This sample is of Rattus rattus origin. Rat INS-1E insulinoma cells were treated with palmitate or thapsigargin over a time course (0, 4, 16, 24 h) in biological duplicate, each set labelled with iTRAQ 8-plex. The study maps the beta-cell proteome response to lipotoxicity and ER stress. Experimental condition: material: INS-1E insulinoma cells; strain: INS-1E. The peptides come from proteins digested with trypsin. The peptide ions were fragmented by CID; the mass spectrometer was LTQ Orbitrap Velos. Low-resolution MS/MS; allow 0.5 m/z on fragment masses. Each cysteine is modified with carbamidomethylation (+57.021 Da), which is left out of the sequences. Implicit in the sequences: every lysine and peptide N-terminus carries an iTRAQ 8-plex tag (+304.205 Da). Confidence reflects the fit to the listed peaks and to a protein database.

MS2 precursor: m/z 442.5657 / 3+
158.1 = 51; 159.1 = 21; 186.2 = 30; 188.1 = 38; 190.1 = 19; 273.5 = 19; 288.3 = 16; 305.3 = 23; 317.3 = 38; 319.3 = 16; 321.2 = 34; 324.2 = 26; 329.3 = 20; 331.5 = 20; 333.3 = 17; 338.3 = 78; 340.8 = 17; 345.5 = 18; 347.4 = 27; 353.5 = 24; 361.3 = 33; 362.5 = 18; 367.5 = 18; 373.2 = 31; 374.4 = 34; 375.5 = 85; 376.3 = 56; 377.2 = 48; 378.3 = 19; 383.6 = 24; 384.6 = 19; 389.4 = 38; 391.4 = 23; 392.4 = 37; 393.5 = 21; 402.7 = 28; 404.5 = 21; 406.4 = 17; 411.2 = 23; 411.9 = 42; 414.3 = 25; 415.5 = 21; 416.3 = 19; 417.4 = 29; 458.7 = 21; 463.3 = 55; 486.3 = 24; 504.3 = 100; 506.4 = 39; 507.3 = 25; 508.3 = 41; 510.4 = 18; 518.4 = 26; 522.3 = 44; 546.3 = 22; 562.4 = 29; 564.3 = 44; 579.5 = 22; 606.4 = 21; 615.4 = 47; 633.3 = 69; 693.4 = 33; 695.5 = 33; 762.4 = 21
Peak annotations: y2 288.3, y3 389.4, y4 504.3, y5 633.3, y5^2 317.3, y6 762.4, b1 392.4, b2 463.3, b3 564.3, b4 693.4, b4^2 347.4, b5^2 411.9, b3-H2O 546.3, b4-H2O^2 338.3
Assignment: SATEEDTIR
Probability correct: 99%
Chemical formula: C47[13C]7H92N15[15N]O22
Precursor mass error: -1.9 ppm
Order not fixed by the main ion series: I8-R9